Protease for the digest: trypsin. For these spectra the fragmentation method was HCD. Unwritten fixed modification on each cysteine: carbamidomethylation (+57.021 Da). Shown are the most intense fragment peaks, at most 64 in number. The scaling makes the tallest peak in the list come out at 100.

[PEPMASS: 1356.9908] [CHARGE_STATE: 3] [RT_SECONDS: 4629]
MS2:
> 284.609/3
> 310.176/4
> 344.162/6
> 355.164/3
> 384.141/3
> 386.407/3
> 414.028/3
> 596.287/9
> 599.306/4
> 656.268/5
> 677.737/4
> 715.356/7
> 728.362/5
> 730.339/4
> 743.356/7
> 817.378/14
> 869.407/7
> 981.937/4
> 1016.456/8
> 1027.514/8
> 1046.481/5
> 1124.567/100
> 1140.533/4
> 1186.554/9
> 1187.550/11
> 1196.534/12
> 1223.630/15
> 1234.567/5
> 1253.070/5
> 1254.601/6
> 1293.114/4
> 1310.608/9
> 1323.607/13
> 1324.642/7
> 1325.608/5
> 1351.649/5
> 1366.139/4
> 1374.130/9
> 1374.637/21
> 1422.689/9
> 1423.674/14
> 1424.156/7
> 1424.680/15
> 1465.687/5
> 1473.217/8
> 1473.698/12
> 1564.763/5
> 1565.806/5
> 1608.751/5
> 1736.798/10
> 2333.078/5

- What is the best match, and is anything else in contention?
  1) [+42.0106]-ATFPHFGTDAVHVGQEPEQWDINQVVPPISMSTTYK	confident

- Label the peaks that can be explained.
  1124.567 y10 | 1374.637 b24++ isotope | 1223.630 y11 | 1423.674 b25++ | 817.378 y7 | 1323.607 b12 | 1196.534 b21++ | 1187.550 b21-H2O++ | 1736.798 b16 | 1374.130 b24++ | 596.287 b5 | 1422.689 b13 | 1186.554 b11 | 1027.514 y9 | 1016.456 b9 | 1473.217 b26++ | 743.356 b6 | 715.356 a6 | 344.162 b3-H2O | 656.268 int. PEQWD | 1253.070 b22++ | 981.937 b18++ | 310.176 y2 | 730.339 y6 | 599.306 y5 | 355.164 int. QEP

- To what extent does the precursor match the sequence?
  The m/z should be 1356.9861 in theory, so the error is +3.5 ppm.